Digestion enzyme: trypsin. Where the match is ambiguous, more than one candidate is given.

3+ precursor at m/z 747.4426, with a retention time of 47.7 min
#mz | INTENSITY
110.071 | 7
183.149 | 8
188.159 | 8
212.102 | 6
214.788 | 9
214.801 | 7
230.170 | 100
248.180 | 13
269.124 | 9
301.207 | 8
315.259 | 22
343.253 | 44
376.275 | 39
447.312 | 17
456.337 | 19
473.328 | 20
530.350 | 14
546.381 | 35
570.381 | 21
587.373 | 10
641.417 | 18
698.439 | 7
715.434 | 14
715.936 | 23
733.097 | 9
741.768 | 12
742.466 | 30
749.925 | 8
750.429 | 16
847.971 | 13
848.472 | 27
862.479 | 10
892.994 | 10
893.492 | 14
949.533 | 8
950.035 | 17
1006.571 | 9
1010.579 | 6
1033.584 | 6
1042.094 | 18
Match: [TMT6plex]-LLNATPNGVIRNSDVAK[TMT6plex]
Confidence in the match: secure
Alternative assignments: none close
Modified residues: a TMT 6/10/11-plex tag on the N-terminus and a TMT 6/10/11-plex tag on K17
Chemical formula: C92[13C]8H172N26[15N]2O29
Matched intensity: 67%
Cleavages seen: 10 of 16
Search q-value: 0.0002
Precursor neutral mass: 2239.306 Da
Residues the ladder does not order: P6-G8, V9-R11, N12-D14
Peak identities:
| m/z | ion |
|---|---|
| 212.102 | int. PN |
| 230.170 | cleaved tag |
| 269.124 | int. PNG |
| 315.259 | a1 |
| 343.253 | b1 |
| 376.275 | y1 |
| 447.312 | y2 |
| 456.337 | b2 |
| 546.381 | y3 |
| 570.381 | b3 |
| 641.417 | b4 |
| 741.768 | precursor-NH3^3 |
| 742.466 | b5 |
| 749.925 | y12^2 |
| 847.971 | b14^2 |
| 862.479 | y6 |
| 892.994 | y15^2 |
| 893.492 | y15^2 isotope |
| 949.533 | y16^2 |
| 950.035 | y16^2 isotope |
| 1010.579 | b8 |